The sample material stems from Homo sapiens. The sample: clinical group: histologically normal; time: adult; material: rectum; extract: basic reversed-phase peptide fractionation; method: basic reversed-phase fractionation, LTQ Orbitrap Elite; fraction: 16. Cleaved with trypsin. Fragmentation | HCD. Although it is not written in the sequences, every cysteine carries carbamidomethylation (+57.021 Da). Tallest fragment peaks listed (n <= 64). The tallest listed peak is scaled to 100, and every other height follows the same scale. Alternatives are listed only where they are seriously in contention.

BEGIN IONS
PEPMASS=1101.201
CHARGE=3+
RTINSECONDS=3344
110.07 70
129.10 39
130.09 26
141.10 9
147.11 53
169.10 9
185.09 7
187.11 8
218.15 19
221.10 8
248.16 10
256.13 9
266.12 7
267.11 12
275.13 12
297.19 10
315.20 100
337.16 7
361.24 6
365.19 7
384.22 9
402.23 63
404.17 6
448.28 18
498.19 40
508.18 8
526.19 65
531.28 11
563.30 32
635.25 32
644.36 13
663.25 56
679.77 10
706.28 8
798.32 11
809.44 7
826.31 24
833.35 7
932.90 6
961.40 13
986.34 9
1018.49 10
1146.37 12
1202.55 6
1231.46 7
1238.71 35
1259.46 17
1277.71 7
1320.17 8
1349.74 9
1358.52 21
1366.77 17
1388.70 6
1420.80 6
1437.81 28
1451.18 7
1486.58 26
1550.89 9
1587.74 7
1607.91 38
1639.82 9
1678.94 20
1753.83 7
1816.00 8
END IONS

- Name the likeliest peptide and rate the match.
  SGDEHHYCCIVQHAGLAQPLRVELESPAK
Probability: 0.99

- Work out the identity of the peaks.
    110.07 H immonium
  129.10 y1-H2O+
  130.09 y1-NH3+
  141.10 internal PA-CO
  147.11 y1+
  169.10 internal PA
  185.09 internal SP
  218.15 y2+
  256.13 internal SPA
  266.12 internal QH
  267.11 internal EH
  275.13 internal HH
  297.19 y3-H2O+
  315.20 y3+
  337.16 internal QHA
  365.19 internal VQH
  384.22 y4-H2O+
  402.23 y4+
  404.17 internal EHH
  498.19 a5+
  508.18 b5-H2O+
  526.19 b5+
  531.28 y5+
  635.25 a6+
  644.36 y6+
  663.25 b6+
  679.77 b11++
  798.32 a7+
  826.31 b7+
  932.90 b16++
  986.34 b8+
  1146.37 b9+
  1231.46 a10+
  1238.71 y11+
  1259.46 b10+
  1320.17 y23++
  1349.74 y12-NH3+
  1358.52 b11+
  1366.77 y12+
  1388.70 y24++
  1437.81 y13+
  1486.58 b12+
  1550.89 y14+
  1607.91 y15+
  1678.94 y16+
  1816.00 y17+

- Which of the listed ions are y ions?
  y1, y2, y3, y4, y5, y6, y11, y12, y13, y14, y15, y16, y17, y23 and y24.

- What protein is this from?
  IgG receptor FcRn large subunit p51 (FCGRT, P55899), residues 267 to 295.